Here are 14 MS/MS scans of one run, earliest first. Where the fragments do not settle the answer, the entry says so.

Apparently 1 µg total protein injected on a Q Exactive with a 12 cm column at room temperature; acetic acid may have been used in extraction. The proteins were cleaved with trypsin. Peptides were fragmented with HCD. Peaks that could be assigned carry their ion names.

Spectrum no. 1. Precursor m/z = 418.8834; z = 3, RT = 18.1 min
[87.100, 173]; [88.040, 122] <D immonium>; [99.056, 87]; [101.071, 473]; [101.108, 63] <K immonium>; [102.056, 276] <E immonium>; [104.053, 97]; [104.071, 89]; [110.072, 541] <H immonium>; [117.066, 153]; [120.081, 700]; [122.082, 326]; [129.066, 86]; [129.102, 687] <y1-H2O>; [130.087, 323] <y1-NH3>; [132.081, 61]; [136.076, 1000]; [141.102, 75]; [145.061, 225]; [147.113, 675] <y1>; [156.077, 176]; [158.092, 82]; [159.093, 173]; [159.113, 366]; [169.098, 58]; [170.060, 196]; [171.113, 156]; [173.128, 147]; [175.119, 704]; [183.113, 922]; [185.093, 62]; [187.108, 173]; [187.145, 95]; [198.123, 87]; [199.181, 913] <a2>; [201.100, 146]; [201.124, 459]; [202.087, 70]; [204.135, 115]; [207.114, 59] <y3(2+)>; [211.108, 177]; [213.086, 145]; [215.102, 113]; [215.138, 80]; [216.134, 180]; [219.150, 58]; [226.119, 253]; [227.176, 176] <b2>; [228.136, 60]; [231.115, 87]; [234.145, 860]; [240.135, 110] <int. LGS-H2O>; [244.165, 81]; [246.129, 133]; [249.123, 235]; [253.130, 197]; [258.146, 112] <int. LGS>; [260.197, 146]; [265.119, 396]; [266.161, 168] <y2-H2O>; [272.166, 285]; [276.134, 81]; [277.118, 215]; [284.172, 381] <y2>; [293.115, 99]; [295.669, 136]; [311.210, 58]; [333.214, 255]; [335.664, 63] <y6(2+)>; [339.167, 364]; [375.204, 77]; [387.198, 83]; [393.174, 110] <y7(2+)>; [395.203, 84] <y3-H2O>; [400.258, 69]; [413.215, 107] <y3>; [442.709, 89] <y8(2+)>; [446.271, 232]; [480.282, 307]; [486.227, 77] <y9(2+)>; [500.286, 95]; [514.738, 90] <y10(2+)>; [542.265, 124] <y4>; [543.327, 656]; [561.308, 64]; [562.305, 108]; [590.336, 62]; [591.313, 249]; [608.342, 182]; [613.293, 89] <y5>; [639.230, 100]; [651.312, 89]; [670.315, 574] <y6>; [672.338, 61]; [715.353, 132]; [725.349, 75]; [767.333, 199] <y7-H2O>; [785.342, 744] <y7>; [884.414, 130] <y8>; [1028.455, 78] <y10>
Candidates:
  LLGSVDGAEEHK (confidence 0.99)
Chemical formula: C53H87N15O20; Monoisotopic mass: 1253.6252 Da; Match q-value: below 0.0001

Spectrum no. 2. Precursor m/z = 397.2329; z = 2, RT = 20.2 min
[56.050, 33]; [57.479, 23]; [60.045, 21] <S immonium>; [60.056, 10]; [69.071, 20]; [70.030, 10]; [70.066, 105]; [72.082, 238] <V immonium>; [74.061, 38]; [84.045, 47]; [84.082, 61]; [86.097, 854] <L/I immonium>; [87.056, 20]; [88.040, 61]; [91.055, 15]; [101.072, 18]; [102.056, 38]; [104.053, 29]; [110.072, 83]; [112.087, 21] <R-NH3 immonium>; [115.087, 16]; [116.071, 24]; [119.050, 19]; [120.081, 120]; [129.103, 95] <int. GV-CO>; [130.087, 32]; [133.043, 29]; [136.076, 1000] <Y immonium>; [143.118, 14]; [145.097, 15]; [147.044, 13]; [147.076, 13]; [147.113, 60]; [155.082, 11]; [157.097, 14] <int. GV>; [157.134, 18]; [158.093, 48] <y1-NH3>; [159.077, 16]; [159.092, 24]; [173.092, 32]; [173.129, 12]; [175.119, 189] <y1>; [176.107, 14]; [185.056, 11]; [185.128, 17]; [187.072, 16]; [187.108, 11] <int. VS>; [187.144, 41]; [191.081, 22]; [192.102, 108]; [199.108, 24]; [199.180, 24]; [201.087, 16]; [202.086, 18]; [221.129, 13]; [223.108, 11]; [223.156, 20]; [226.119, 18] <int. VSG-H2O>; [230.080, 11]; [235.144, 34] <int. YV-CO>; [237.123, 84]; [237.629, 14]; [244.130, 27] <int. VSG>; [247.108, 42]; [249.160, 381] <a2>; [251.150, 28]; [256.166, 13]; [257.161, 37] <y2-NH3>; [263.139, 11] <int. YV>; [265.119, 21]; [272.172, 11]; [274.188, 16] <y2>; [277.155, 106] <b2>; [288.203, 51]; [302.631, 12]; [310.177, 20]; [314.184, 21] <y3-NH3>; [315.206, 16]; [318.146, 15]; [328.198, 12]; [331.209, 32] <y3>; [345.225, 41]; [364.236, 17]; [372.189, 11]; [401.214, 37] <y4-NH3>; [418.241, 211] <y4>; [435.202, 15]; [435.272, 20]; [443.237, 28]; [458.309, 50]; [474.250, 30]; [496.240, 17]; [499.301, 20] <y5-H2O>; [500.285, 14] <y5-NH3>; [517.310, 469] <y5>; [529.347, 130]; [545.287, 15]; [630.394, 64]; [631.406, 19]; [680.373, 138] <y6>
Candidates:
  LYVSGVR (confidence 0.95)
Chemical formula: C36H60N10O10; Monoisotopic mass: 792.4494 Da; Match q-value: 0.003

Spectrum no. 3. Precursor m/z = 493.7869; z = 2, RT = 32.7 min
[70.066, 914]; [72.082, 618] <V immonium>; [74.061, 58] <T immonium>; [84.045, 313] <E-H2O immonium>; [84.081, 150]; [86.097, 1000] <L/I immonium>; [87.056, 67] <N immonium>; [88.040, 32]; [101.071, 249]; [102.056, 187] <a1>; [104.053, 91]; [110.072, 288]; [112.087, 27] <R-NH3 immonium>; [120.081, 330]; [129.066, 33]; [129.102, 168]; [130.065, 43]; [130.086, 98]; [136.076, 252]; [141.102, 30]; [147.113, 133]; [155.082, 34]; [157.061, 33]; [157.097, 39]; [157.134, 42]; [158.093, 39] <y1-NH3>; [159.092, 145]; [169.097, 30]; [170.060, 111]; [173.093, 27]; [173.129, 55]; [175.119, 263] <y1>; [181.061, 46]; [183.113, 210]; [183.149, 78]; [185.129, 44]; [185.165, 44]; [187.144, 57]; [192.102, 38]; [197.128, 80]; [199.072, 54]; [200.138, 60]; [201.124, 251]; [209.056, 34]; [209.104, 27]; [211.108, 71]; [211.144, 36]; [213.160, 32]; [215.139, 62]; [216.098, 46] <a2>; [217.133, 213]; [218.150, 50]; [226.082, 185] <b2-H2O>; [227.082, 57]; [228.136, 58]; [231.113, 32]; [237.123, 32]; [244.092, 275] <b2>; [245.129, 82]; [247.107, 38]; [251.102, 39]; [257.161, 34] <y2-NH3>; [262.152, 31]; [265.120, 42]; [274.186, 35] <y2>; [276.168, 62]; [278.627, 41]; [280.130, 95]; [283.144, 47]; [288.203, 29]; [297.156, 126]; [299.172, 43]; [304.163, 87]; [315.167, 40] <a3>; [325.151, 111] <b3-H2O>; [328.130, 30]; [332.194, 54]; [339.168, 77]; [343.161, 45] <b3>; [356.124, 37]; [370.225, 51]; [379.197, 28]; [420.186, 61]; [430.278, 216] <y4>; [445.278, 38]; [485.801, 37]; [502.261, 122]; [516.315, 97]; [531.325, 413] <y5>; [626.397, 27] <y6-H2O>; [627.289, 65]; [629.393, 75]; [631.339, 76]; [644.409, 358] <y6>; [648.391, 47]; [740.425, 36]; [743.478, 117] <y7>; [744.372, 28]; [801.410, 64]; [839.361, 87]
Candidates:
  ENVLTGVVR (confidence 0.95)
Chemical formula: C42H75N13O14; Monoisotopic mass: 985.5556 Da; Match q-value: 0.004

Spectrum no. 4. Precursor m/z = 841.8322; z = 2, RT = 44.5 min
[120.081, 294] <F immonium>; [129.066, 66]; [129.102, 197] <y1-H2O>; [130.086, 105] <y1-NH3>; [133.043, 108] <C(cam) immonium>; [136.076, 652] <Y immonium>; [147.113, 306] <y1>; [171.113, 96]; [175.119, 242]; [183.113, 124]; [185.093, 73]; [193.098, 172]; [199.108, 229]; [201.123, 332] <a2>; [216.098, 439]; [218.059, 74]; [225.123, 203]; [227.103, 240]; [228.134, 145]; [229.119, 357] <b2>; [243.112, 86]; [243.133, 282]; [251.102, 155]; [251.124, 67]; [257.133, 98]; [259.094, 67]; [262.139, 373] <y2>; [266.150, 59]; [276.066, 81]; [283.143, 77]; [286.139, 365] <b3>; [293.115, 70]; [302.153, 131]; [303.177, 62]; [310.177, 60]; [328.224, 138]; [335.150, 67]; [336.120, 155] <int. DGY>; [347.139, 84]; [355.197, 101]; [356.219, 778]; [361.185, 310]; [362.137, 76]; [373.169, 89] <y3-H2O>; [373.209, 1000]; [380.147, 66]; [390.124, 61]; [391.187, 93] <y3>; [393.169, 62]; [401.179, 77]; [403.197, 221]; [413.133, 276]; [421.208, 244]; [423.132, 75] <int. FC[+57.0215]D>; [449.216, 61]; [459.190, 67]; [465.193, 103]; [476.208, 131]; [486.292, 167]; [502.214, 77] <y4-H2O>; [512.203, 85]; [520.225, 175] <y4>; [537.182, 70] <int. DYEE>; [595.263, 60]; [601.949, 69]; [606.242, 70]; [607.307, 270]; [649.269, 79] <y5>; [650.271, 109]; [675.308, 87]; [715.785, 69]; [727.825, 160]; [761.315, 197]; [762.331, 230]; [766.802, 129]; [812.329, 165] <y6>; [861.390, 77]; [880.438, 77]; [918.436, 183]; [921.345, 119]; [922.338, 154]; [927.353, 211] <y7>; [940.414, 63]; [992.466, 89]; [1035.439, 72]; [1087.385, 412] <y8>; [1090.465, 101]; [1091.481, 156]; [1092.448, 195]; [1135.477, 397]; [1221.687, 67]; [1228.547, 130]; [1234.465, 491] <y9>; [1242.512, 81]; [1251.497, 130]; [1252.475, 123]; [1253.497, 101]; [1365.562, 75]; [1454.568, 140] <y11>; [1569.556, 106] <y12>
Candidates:
  LDGYFC[+57.0215]DYEEEDK (confidence 0.99)
Chemical formula: C73H99N15O29S; Monoisotopic mass: 1681.6454 Da; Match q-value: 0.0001

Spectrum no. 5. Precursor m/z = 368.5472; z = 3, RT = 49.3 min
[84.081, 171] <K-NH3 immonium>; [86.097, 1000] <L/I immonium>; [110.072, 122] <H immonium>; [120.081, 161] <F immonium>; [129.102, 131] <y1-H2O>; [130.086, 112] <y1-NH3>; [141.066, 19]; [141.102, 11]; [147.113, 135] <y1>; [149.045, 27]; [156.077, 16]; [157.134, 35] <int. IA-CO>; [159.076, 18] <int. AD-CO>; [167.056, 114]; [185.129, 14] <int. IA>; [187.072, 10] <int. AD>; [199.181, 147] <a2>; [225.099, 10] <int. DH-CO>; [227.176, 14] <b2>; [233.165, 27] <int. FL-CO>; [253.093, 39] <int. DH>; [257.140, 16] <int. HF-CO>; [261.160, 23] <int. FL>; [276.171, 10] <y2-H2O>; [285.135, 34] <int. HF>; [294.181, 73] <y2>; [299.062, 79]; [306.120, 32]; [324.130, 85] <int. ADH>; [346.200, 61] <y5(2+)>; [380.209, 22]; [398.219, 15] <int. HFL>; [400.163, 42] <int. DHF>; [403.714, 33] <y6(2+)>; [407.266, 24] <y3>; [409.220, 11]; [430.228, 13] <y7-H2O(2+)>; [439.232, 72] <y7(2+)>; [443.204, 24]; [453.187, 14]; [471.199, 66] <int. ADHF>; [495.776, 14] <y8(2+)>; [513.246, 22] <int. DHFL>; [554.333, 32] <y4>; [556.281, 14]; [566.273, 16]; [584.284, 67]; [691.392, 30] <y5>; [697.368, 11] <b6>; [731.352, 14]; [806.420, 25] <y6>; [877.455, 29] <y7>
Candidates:
  LIADHFLFK (confidence 0.99)
Chemical formula: C55H82N12O12; Monoisotopic mass: 1102.6175 Da; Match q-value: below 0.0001

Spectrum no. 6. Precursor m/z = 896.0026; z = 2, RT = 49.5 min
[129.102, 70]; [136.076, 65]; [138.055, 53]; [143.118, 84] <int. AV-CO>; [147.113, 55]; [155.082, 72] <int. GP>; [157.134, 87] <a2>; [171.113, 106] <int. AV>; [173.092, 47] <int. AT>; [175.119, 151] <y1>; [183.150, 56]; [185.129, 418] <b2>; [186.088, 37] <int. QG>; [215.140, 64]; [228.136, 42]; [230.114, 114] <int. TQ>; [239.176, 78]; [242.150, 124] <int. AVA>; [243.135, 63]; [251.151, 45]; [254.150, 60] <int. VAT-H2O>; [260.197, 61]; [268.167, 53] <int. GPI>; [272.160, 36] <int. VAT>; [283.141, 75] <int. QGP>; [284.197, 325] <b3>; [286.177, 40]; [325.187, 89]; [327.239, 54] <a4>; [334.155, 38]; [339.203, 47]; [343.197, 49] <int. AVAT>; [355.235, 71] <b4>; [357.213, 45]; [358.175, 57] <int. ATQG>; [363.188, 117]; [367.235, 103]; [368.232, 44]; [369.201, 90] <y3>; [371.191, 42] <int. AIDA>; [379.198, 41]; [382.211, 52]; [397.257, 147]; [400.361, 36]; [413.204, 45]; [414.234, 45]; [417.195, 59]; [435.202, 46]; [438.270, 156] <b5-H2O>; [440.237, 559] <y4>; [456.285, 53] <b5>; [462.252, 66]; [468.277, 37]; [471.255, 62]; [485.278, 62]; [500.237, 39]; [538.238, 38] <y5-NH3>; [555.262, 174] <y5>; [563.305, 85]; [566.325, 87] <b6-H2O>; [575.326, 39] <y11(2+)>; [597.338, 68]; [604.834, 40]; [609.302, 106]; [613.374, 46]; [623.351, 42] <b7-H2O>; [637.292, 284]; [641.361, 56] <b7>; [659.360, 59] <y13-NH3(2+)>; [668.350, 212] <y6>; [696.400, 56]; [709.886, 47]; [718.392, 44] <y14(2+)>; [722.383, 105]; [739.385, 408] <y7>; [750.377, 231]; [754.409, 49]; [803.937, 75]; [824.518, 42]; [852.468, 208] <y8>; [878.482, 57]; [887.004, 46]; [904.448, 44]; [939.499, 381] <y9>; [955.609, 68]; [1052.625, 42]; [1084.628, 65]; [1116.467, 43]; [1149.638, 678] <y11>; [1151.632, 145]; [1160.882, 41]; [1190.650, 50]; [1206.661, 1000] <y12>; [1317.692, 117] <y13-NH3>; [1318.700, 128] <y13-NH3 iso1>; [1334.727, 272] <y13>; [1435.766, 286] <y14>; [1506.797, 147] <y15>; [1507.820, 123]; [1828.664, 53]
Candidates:
  IAVATQGPISIAIDAGHR selected as M+1 (confidence 0.90)
Chemical formula: C78H132N24O24; Monoisotopic mass: 1788.9846 Da

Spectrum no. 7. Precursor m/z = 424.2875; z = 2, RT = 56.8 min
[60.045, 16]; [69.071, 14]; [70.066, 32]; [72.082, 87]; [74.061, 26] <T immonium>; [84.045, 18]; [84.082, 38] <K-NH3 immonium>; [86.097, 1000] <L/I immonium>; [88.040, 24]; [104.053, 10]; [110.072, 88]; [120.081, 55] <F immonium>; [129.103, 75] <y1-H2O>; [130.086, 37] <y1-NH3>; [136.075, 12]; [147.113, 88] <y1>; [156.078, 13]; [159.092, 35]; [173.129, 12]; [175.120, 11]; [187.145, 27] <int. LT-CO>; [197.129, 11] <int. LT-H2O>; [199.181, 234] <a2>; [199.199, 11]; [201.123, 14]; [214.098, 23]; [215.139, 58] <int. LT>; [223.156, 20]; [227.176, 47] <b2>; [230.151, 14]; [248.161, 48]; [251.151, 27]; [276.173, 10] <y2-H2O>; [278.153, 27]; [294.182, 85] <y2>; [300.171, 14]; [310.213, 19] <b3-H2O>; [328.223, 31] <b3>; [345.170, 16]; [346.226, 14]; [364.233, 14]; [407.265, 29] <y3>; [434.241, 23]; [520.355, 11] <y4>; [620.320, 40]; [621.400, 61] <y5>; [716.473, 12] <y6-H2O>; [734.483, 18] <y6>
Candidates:
  LLTLIFK (confidence 0.95)
Chemical formula: C43H74N8O9; Monoisotopic mass: 846.5579 Da; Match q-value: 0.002

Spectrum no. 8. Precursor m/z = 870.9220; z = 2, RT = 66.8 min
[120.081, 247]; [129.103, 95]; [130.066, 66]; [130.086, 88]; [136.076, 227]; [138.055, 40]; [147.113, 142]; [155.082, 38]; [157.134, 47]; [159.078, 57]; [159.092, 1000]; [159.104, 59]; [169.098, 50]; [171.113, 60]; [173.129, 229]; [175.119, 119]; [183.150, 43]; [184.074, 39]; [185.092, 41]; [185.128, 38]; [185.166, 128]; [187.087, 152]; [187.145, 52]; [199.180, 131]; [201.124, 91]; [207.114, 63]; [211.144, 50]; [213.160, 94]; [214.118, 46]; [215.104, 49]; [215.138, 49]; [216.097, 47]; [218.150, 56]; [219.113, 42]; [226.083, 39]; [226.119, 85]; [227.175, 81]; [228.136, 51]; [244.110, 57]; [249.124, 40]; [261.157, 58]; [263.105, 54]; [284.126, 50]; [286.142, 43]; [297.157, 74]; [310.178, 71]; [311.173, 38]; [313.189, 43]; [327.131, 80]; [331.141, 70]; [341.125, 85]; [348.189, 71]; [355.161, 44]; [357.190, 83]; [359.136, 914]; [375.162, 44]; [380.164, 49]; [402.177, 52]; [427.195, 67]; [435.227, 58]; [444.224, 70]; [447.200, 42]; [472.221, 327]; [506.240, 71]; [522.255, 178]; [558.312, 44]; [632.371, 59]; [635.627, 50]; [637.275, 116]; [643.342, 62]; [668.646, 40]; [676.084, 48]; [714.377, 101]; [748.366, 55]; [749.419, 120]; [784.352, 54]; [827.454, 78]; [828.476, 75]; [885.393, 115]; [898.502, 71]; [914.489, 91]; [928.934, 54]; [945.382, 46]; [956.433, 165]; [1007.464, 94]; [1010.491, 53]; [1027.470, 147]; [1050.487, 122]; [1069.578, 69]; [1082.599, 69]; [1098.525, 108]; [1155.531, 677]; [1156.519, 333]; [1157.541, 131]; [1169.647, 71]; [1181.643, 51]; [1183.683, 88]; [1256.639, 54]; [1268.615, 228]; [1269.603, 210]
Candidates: no confident match

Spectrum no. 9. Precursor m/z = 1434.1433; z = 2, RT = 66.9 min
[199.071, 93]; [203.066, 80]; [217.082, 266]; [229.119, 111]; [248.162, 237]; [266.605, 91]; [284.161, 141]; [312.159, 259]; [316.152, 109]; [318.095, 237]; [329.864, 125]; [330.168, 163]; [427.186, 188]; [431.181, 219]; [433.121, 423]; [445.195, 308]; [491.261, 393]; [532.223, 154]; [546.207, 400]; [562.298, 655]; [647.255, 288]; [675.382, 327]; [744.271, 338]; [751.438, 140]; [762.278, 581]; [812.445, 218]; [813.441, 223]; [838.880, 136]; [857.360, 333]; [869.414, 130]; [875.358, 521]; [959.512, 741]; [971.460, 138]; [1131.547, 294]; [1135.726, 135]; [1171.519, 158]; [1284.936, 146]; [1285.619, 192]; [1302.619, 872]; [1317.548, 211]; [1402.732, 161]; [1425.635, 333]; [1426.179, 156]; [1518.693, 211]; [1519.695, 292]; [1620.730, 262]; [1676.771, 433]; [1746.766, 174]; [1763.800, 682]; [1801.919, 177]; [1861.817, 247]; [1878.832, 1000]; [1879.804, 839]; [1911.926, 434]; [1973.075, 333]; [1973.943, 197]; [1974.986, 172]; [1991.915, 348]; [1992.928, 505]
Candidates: no peptide assigned

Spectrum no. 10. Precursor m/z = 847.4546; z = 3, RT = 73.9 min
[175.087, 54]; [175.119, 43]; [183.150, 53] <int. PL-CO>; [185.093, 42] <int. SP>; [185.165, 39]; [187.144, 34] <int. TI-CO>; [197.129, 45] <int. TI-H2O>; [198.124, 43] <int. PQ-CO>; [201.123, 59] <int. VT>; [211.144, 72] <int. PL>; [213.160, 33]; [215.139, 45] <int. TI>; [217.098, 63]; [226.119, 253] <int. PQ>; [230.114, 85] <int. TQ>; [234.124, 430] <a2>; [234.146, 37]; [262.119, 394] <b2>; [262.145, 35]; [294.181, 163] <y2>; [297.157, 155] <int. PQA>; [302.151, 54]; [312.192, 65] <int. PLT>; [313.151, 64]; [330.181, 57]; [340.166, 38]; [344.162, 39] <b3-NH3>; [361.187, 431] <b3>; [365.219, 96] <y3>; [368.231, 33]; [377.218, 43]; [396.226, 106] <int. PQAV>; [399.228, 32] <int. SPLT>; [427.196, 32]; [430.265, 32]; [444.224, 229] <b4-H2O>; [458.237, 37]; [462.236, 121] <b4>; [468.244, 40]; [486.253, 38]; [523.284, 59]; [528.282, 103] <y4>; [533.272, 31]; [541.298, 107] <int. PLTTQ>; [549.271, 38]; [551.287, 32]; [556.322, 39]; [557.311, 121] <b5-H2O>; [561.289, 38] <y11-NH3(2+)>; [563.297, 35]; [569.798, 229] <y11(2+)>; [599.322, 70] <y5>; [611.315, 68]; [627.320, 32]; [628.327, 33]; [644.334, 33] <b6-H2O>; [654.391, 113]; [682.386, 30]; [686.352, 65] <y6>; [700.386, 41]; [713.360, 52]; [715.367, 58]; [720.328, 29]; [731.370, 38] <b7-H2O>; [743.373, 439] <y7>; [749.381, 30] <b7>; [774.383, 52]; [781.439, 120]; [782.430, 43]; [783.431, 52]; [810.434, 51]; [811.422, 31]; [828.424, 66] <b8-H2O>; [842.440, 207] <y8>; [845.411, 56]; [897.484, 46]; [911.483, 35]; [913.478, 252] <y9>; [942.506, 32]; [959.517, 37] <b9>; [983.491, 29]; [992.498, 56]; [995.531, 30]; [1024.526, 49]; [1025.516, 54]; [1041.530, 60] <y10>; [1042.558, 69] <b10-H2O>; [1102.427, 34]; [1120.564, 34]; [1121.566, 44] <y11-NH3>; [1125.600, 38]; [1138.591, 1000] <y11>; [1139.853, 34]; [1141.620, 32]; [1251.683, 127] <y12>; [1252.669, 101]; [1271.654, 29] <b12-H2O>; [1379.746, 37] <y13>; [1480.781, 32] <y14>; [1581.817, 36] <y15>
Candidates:
  NFVTISSPLTTQLPQAVGSAYAFK (confidence 0.99)
Chemical formula: C117H182N28O35; Monoisotopic mass: 2539.3322 Da; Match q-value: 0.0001

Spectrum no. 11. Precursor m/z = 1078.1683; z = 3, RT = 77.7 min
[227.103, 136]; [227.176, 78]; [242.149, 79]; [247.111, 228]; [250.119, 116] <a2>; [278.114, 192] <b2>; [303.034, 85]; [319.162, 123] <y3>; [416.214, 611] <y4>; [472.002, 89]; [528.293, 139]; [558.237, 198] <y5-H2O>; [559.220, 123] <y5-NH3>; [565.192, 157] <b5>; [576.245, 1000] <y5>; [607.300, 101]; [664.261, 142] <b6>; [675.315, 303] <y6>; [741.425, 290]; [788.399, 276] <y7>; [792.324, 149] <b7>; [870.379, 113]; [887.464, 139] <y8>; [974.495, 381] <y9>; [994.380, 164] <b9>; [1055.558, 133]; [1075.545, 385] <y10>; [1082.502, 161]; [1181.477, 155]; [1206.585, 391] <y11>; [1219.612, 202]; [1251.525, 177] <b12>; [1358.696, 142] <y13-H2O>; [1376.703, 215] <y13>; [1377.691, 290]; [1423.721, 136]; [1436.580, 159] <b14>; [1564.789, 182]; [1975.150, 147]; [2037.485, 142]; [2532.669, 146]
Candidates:
  NYDGDVQSDSVAQGYGSLGLMTSVLVC[+57.0215]PDGK (confidence 0.99)
Chemical formula: C136H214N36O51S2; Monoisotopic mass: 3231.4700 Da; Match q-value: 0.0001

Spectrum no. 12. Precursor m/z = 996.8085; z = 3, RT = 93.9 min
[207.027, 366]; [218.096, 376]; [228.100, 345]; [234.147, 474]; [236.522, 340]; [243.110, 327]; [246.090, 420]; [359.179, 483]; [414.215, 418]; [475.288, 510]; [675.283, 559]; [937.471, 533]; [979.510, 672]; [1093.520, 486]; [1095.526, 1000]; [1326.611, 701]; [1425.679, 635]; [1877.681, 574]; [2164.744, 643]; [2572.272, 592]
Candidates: none found

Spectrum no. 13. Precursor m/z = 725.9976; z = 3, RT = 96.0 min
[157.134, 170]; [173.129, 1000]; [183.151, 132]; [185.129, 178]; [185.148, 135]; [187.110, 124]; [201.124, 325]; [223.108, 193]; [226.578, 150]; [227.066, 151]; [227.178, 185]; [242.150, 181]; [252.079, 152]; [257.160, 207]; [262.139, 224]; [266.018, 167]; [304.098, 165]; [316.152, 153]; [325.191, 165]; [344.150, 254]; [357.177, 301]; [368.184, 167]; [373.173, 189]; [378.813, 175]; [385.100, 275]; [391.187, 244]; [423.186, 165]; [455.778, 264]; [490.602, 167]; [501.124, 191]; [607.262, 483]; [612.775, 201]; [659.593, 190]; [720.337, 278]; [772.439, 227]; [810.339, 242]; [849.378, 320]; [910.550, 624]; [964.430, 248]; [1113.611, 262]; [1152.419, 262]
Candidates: no reliable match

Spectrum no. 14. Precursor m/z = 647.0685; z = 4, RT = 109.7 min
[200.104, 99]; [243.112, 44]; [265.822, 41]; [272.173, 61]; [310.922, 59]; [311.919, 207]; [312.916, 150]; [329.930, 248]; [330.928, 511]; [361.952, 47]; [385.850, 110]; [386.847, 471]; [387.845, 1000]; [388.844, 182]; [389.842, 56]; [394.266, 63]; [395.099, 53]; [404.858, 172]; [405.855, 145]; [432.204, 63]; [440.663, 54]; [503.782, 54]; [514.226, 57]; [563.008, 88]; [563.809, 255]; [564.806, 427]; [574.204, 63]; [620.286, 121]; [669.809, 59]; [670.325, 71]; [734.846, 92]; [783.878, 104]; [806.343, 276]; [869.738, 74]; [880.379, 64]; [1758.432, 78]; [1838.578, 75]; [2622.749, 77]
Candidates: no peptide assigned